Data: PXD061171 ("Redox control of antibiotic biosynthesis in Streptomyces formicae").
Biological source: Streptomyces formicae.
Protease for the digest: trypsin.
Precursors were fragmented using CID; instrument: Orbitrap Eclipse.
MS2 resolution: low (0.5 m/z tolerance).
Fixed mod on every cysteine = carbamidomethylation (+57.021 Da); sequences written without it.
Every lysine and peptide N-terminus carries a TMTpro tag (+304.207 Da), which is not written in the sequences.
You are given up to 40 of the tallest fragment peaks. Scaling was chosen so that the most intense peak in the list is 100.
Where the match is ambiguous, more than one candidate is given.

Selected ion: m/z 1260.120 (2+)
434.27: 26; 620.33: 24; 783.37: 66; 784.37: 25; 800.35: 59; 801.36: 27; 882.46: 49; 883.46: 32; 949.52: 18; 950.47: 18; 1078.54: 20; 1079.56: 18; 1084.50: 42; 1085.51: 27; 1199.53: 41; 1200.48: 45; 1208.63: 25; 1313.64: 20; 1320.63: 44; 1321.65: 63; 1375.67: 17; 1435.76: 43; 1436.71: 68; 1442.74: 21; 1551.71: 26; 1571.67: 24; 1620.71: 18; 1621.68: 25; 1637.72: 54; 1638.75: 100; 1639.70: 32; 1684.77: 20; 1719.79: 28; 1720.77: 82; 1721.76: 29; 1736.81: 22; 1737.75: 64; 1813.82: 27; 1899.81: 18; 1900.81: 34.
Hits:
* EWYVSDDIEELEYAALNR, 90%
PTMs: only the fixed ones; Chemical formula: C107[13C]7H168N24[15N]2O38; Explained intensity: 43%; Cleavages seen: 8 of 17; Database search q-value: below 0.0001; Protein: Uncharacterized protein (KY5_3167c, A0A291Q9M7); Organism: Streptomyces formicae; Neutral mass: 2518.225 Da
Assignments:
| m/z | ion |
|---|---|
| 434.27 | b1 |
| 620.33 | b2 |
| 783.37 | b3 |
| 784.37 | b3 iso1 |
| 882.46 | b4 |
| 883.46 | b4 iso1 |
| 949.52 | y8 |
| 950.47 | y16++ |
| 1078.54 | y9 |
| 1084.50 | b6 |
| 1085.51 | b6 iso1 |
| 1199.53 | b7 |
| 1320.63 | y11 |
| 1435.76 | y12 |
| 1620.71 | y14-NH3 |
| 1637.72 | y14 |
| 1719.79 | y15-NH3 |
| 1736.81 | y15 |
| 1899.81 | y16 |